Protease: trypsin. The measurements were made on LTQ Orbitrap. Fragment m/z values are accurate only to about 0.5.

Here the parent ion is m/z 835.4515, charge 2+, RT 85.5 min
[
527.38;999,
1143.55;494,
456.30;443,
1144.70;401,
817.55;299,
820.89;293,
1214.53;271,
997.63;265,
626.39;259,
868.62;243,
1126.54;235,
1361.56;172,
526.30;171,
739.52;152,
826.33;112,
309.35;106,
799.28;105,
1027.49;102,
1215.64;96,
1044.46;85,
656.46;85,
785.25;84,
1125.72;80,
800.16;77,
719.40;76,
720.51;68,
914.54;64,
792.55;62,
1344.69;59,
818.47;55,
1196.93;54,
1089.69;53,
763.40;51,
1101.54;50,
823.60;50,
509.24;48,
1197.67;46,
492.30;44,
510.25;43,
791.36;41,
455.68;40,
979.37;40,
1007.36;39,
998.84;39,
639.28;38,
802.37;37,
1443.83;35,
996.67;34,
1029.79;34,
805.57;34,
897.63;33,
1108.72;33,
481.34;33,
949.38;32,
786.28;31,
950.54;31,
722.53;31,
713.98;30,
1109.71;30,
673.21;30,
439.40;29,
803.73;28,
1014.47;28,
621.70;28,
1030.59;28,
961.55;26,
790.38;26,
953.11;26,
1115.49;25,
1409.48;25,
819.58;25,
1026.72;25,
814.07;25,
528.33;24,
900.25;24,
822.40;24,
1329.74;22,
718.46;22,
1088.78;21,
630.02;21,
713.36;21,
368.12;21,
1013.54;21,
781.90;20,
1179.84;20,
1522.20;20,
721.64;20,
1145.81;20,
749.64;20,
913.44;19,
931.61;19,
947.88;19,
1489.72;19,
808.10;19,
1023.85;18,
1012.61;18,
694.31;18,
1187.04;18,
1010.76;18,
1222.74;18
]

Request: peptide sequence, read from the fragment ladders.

The precursor m/z of 835.4515 at charge 2+ translates to a neutral mass of 1668.888 Da.

y series from the C-terminal end, starting value H2O + H+ (19.018):
y? 309.35: +290.33 = an open gap
y? 456.30: +146.95 = F
y? 527.38: +71.08 = A
y? 626.39: +99.01 = V
y? 739.52: +113.13 = L/I
y? 868.62: +129.10 = E
y? 997.63: +129.01 = E
y? 1329.74: +332.11 = an open gap
y? 1443.83: +114.09 = N
Difference between MH+ and the last y ion: 226.07 = a gap, perhaps E + P, or L/I + L/I

b ladder (N-terminus first), start = proton (1.007):
b? 526.30: +525.29 = an open gap
b? 802.37: +276.07 = a gap, perhaps E + F, or E + M(+15.99), or L/I + Y
b? 1044.46: +242.09 = a gap, perhaps E + L/I, or K/Q + N
b? 1143.55: +99.09 = V
b? 1214.53: +70.98 = A
b? 1361.56: +147.03 = F
b? 1489.72: +128.16 = K/Q
Going from the last b ion to the whole peptide (MH+ minus water): 162.17 = an open gap

Joining the ladders at b 526.30 and y 1329.74: 185.14 = a gap, perhaps A + N, or G + K/Q
Joining the ladders at b 526.30 and y 997.63: 146.97 = F

That gives <gap 226.07>N<gap 185.14>FEELVAF(K/Q)<gap 162.17>; these steps do not settle the rest. I and L are not distinguished.

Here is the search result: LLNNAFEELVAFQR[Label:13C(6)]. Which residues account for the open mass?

- LL: calculated 226.168, observed 226.07
- NA: calculated 185.080, observed 185.14
- R[Label:13C(6)]: calculated 162.121, observed 162.17
Peptide mass: 1668.893 Da (calculated).

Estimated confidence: 0.99
Annotation:
309.35,y2
456.30,y3
526.30,b5
527.38,y4
528.33,y4 isotope
626.39,y5
656.46,b6-NH3
739.52,y6
785.25,b7-NH3
786.28,b7-NH3 isotope
802.37,b7
826.33,precursor-H2O 2+
868.62,y7
913.44,b8-H2O
914.54,b8-NH3
997.63,y8
1027.49,b9-NH3
1044.46,b9
1125.72,b10-H2O
1126.54,b10-NH3 or y9-H2O
1143.55,b10
1214.53,b11
1329.74,y11
1344.69,b12-NH3
1361.56,b12
1443.83,y12
1489.72,b13